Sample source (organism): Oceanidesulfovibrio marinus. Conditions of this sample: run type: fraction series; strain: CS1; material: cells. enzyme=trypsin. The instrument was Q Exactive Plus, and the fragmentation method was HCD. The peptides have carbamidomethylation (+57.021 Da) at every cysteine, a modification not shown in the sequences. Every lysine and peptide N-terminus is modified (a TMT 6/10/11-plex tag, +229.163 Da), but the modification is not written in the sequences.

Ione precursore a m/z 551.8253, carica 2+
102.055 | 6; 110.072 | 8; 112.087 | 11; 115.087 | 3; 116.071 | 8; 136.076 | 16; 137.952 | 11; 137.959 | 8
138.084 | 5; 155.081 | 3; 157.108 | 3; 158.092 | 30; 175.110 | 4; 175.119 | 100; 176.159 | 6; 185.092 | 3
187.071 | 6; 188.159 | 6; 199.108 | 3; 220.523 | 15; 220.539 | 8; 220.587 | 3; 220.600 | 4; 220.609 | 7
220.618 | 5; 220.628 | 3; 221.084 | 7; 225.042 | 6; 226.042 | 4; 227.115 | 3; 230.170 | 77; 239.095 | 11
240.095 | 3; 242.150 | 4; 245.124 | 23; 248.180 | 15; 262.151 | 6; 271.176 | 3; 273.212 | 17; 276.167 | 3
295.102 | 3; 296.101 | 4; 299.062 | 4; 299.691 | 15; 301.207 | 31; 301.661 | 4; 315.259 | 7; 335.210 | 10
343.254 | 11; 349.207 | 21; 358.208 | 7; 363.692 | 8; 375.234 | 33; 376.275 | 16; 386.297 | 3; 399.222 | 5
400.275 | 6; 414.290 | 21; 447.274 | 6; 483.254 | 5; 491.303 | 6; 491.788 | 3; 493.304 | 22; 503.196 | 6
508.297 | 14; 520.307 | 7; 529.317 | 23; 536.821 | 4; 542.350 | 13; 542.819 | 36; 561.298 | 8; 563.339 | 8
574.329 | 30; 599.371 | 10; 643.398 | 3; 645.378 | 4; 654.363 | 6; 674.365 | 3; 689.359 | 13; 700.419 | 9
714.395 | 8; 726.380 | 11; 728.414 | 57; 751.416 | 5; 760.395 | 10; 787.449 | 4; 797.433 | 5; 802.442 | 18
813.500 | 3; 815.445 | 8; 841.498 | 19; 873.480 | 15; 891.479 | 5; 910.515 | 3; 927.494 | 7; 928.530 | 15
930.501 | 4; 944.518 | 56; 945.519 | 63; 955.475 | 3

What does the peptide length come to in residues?
8 residues in total.

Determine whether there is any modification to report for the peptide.
No reportable modification.

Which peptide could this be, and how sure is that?
ALQGELSR
Conf.: secure, 99%

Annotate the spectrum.
175.119	y1+
230.170	tag ion
728.414	b5+
542.819	precursor-H2O++
375.234	y3+
301.207	b1+
158.092	y1-NH3+
245.124	y2-NH3+
414.290	b2+
841.498	b6+
802.442	y7+
273.212	a1+
928.530	b7+
689.359	y6+
542.350	b3+
112.087	Imm-R-NH3
599.371	b4+
700.419	a5+
561.298	y5+
358.208	y3-NH3+
262.151	y2+
102.055	Imm-E
157.108	y1-H2O+
910.515	b7-H2O+
386.297	a2+
813.500	a6+

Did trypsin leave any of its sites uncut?
It has none.

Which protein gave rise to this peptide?
Flagellar M-ring protein (fliF, A0A6P1ZE88), residues 134 to 141.

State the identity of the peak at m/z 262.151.
The identity of the m/z 262.151 peak is y2+: the last 2 residues (SR), charge 1+.

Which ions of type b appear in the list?
b1, b2, b3, b4, b5, b6 and b7.